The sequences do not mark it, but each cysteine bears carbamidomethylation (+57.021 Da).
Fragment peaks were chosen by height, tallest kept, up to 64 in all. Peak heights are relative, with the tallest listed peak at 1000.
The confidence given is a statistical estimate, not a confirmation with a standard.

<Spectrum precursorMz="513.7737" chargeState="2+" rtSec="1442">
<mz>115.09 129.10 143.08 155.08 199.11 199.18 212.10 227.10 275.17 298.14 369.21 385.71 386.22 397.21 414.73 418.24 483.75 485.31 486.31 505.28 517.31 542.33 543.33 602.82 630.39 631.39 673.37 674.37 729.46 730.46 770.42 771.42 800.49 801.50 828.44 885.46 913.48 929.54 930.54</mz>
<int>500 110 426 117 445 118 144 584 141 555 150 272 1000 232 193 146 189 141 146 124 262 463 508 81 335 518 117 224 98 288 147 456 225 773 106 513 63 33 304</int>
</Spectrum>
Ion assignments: y3 +GAK (275.17), y5 +PL (485.31), y6 +G (542.33), y7 +M (673.37), y8 +P (770.42), y8^2+ (385.71), b2 +AA (143.08), y1-H2O (129.10), a2 (115.09)
Peptide call: AAGGPMGPLGAK [secure, 99%]
PTMs: none | Calculated mass: 1025.5328 Da | Error: +0.0 ppm | Explained intensity: 21% | Protein: LGFP repeat protein (MSMEG_2739, A0QVY4) | Order not fixed by the main ion series: P8-L9, G10-K12
Likely interfering peptide: PEAVIVATAR (2+, m/z 513.80): b2 (227.10), b3 (298.14), b4 (397.21), y4 (418.24), y5 (517.31), y6 (630.39), y7 (729.46), y8 (800.49), y9 (929.54)

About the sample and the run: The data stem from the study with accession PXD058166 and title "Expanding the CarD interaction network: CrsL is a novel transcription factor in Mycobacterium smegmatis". Species sampled: Mycolicibacterium smegmatis. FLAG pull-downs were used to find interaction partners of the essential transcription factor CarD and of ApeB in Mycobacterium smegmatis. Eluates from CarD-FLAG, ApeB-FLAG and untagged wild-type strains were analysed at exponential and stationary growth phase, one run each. Protease: trypsin. Fragmentation was carried out by HCD, with Orbitrap Fusion Lumos as the instrument.